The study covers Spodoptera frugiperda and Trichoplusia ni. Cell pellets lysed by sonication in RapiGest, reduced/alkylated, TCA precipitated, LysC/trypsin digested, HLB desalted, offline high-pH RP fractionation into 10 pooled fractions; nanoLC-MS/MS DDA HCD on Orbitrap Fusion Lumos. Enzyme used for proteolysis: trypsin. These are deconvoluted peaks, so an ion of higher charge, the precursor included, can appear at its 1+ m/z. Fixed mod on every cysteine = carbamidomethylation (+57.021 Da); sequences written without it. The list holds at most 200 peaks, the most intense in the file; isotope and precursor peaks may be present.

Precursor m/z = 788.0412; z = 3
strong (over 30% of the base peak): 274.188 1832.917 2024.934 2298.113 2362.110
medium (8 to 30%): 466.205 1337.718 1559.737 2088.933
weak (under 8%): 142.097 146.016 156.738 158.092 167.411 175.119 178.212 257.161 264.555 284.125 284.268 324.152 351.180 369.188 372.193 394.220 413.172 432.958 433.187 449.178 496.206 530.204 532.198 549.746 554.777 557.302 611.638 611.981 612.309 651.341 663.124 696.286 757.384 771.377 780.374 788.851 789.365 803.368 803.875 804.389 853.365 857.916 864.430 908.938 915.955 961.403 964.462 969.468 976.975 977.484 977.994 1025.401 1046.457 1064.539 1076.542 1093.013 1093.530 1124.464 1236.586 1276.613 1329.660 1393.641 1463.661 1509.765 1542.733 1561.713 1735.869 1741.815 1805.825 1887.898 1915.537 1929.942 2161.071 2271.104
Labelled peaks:
- y1 +R, 175.12
- y2 +V, 274.19
- y5 +PAD, 557.30
- y7 +AE, 757.38
- y9 +PD, 969.47
- y12 +VIR, 1337.72
- y14 +GD, 1509.77
- y16 +PE, 1735.87
- y17 +P, 1832.92
- b4, 530.20
- b9, 1025.40
- b10 +V, 1124.46
- b14^2, 803.37
- b16 +AE, 1805.83
- b19 +PAD, 2088.93
- y1-17, 158.09
- y2-17, 257.16
- y3-17, 372.19
- y10-17^2, 554.78
- y18-18, 1929.94
- b3-64, 351.18
- b4-64, 466.21
- b9-64, 961.40
- b12-64, 1329.66
- b16-64, 1741.82
- b19-64, 2024.93
- precursor, 2362.11
- int(PEG), 284.13
- int(RDP), 369.19
- int(PPEGD), 496.21
- b14^2+i, 803.88
Likeliest peptide: [Gln->pyro-Glu]-QM[Oxidation]RDPPEGDVIRPDAEPADVR, probability 0.90
PTMs: cyclisation to pyroglutamate on the N-terminus and oxidation on M2
Elemental formula: C98H156N30O36S
Mass error: -0.1 ppm
Share of listed intensity explained: 66%
Measured neutral mass: 2361.102 Da
Residues the ladder does not order: Q1-D4, P6-E7, G8-D9, I11-R12, P13-D14, A15-E16, P17-D19